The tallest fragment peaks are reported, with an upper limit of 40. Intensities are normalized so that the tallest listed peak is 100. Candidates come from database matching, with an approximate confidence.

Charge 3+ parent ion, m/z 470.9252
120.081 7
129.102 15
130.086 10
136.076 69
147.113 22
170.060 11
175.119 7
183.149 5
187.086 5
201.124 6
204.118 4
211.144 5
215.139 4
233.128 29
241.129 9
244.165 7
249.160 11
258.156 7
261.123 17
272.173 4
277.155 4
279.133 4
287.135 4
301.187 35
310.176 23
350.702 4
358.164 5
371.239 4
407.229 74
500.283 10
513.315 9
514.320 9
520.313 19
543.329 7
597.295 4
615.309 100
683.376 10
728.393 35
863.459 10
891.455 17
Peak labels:
| m/z | ion |
|---|---|
| 147.113 | y1 +K |
| 310.176 | y2 +Y |
| 407.229 | y3 +P |
| 204.118 | y3^2 |
| 520.313 | y4 +L |
| 683.376 | y5 +Y |
| 258.156 | b2 +TR |
| 371.239 | b3 +L |
| 500.283 | b4 +E |
| 615.309 | b5 +D |
| 728.393 | b6 +L |
| 891.455 | b7 +Y |
| 129.102 | y1-H2O |
| 130.086 | y1-NH3 |
| 241.129 | b2-NH3 |
| 597.295 | b5-H2O |
| 863.459 | a7 |
| 183.149 | int(LP-CO) |
| 211.144 | int(LP) |
| 233.128 | int(PY-CO) |
| 249.160 | int(LY-CO) |
| 261.123 | int(PY) |
| 277.155 | int(LY) |
| 358.164 | int(LED) |
| 136.076 | immonium Y |
Proposed sequence: TRLEDLYLPYK
ID confidence: firm
PTMs: none
Formula: C66H103N15O19
Calculated mass: 1409.7555 Da
Observed mass: 1409.754 Da
Order taken from the database: T1-R2

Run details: Digestion was done with trypsin. Setup: Q Exactive Plus, HCD.